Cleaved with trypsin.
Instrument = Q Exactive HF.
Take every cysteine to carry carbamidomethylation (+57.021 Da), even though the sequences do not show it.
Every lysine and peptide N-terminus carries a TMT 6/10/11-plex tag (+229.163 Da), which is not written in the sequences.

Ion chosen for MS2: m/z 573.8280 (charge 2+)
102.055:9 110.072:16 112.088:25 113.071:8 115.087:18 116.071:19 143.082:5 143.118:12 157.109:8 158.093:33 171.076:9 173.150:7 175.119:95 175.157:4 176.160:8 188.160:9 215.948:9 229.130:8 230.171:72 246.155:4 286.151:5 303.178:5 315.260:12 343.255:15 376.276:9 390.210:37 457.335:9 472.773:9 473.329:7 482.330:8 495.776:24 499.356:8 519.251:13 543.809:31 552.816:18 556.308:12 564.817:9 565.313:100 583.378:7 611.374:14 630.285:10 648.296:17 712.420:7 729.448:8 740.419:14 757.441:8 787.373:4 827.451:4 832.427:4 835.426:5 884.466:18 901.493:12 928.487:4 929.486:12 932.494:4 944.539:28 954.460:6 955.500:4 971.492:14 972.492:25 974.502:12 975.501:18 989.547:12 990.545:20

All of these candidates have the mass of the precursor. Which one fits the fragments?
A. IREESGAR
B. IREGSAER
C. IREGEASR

A

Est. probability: 99%
Ion assignments: 102.055 (immonium E) | 112.088 (immonium R-NH3) | 157.109 (y1-H2O) | 158.093 (y1-NH3) | 175.119 (y1) | 229.130 (y2-NH3) | 230.171 (whole tag) | 246.155 (y2) | 286.151 (y3-NH3) | 303.178 (y3) | 315.260 (a1) | 343.255 (b1) | 390.210 (y4) | 482.330 (b2-NH3) | 499.356 (b2) | 519.251 (y5) | 564.817 (parent-H2O^2+) | 565.313 (parent-NH3^2+) | 611.374 (b3-NH3) | 630.285 (y6-H2O) | 648.296 (y6) | 729.448 (a4) | 740.419 (b4-NH3) | 757.441 (b4) | 787.373 (y7-NH3) | 827.451 (b5-NH3) | 884.466 (b6-NH3) | 901.493 (b6) | 955.500 (b7-NH3)